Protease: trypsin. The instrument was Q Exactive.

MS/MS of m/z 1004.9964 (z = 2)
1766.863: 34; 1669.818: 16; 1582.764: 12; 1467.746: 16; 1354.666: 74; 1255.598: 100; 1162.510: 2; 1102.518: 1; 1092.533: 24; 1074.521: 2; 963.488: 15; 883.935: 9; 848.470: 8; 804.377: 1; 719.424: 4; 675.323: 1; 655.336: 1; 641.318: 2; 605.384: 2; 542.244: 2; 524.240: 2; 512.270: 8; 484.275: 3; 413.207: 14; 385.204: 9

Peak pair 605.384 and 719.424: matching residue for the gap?
The two peaks differ by 114.040; this matches asparagine (N), residue mass 114.043.

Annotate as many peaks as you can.
* 605.384 = y5
* 719.424 = y6
* 848.470 = y7
* 963.488 = y8
* 1092.533 = y9
* 1255.598 = y10
* 1354.666 = y11
* 1467.746 = y12
* 1582.764 = y13
* 1669.818 = y14
* 1766.863 = y15
* 883.935 = y15(2+)
* 542.244 = b5
* 655.336 = b6
* 1074.521 = y9-H2O
* 524.240 = b5-H2O
* 413.207 = IPSD internal
* 512.270 = PSDIV internal

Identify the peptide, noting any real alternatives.
#1 EIPSDIVYEDENVLAFR (confident, 99%)

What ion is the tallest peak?
Assignment for m/z 1255.598: y10, i.e. the last 10 residues (YEDENVLAFR), charge 1+.

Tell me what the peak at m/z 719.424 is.
m/z 719.424 corresponds to y6, i.e. the last 6 residues (NVLAFR), charge 1+.